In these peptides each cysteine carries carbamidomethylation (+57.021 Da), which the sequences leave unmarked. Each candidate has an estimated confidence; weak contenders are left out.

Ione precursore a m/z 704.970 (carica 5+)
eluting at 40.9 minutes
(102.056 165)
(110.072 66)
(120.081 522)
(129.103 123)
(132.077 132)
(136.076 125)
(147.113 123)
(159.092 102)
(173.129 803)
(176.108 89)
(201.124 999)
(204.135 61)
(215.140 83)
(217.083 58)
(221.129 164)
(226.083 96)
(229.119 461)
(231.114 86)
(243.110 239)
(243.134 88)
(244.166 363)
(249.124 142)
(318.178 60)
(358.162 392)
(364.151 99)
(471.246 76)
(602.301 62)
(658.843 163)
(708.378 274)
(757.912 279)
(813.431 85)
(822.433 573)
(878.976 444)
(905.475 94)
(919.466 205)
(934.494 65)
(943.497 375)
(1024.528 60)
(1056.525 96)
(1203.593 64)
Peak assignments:
- 147.11: y1 +K
- 204.14: y2 +G
- 318.18: y3 +N
- 919.47: y8
- 1056.53: y9 +H
- 1203.59: y10 +F
- 602.30: y10 2+
- 658.84: y11 2+ +L
- 757.91: y13 2+ +VV
- 822.43: y14 2+ +E
- 878.98: y15 2+ +I
- 943.50: y16 2+ +E
- 129.10: y1-H2O
- 813.43: y14-H2O 2+
- 934.49: y16-H2O 2+
- 102.06: a1
- 173.13: internal-SI-CO
- 201.12: internal-SI
- 215.14: internal-LE-CO
- 229.12: internal-DL
- 243.13: internal-LE
- 358.16: internal-DLE
- 471.25: internal-DLEI
- 110.07: immonium H
- 120.08: immonium F
- 136.08: immonium Y
Peptide call: EHSIKVSVGGEKRDLEIEVVLFHPNYNINGK - highly likely
PTMs: none
Molecular formula: C157H250N44O48
Monoisotopic mass: 3519.8474 Da
Bond coverage: 11 of 30
Source protein: Complement factor B (CFB, P00751)
Taxon: Homo sapiens
Measured neutral mass: 3519.814 Da
Order not shown by the fragments: E1-L15, P24-I28

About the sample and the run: Sample: Homo sapiens. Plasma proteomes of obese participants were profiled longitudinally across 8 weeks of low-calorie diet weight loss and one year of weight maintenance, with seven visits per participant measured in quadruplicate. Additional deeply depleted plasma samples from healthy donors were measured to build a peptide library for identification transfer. The sample: material: blood plasma; clinical group: obesity; extract: undepleted plasma digest. Enzyme used for proteolysis: trypsin. Fragmentation | HCD.